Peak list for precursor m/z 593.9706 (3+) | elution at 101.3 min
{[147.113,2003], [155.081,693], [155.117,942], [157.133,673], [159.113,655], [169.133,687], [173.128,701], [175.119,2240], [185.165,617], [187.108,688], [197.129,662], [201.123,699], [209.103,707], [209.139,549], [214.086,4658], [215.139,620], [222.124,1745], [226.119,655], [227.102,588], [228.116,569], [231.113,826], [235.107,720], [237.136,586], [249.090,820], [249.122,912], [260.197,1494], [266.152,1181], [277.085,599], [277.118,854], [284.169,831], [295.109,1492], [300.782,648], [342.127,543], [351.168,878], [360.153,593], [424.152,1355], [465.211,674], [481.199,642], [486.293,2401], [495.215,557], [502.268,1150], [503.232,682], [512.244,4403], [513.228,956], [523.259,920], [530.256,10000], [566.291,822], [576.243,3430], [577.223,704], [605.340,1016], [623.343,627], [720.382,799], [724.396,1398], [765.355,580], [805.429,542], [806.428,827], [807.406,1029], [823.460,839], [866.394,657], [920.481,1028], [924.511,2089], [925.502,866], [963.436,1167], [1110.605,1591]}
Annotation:
486.293: y(4)
924.511: y(8)
147.113: y(1)
1110.605: y(10)
260.197: y(2)
295.109: b(2)
724.396: y(6)
424.152: b(3)
605.340: y(11)^2
823.460: y(7)
806.428: y(7)-NH3
231.113: b(2)-CH4SO
465.211: int(THPE)
623.343: y(5)
360.153: b(3)-CH4SO
Top hit: FM(+15.99)EFVSVTVTHPELK 99%
Mods: oxidation on M2 | Monoisotopic mass: 1778.8913 Da | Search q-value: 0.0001 | Protein match: Endoplasmic reticulum aminopeptidase 1 (Erap1, Q9JJ22) | Protein positions: 370-384 | Measured neutral mass: 1778.890 Da | Residues the ladder does not order: F1-M2, S6-V7, P12-E13

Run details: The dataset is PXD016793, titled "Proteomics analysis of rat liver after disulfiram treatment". The sample is from Rattus norvegicus. Sample conditions: strain: Sprague-Dawley; material: liver; treatment: none (standard diet alone); dose: 0 mg/kg body weight; medium: standard diet; time: 12 weeks. The digesting enzyme was trypsin. Acquisition: HCD on Q Exactive.